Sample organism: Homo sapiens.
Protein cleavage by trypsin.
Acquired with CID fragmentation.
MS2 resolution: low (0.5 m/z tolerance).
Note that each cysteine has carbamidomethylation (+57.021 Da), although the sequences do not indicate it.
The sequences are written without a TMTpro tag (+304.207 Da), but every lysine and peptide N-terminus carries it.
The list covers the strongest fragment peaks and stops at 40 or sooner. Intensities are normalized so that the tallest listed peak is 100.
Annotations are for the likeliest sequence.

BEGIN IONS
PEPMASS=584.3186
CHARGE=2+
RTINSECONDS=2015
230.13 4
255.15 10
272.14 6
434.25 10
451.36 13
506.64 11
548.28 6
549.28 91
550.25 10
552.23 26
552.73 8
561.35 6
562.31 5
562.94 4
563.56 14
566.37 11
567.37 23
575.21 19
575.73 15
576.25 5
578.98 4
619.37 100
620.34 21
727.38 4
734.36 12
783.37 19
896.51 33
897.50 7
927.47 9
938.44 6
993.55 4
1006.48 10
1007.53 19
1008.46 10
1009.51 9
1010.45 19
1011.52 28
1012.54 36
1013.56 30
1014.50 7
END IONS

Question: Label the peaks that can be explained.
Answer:
mz,ion
619.37,y5
549.28,b2
896.51,b5
620.34,b3
783.37,b4
575.21,prec-H2O(2+)
734.36,y6
550.25,b2 13C
255.15,y2-NH3
434.25,b1
897.50,b5 13C
272.14,y2
548.28,y4
993.55,b6

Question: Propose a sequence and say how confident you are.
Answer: EDAYIPR
How sure: very strong

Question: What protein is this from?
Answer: Protein ABHD18 (ABHD18, Q0P651), residues 374 to 380.

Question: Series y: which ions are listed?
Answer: y2, y4, y5 and y6.

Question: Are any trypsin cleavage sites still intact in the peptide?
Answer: There are none.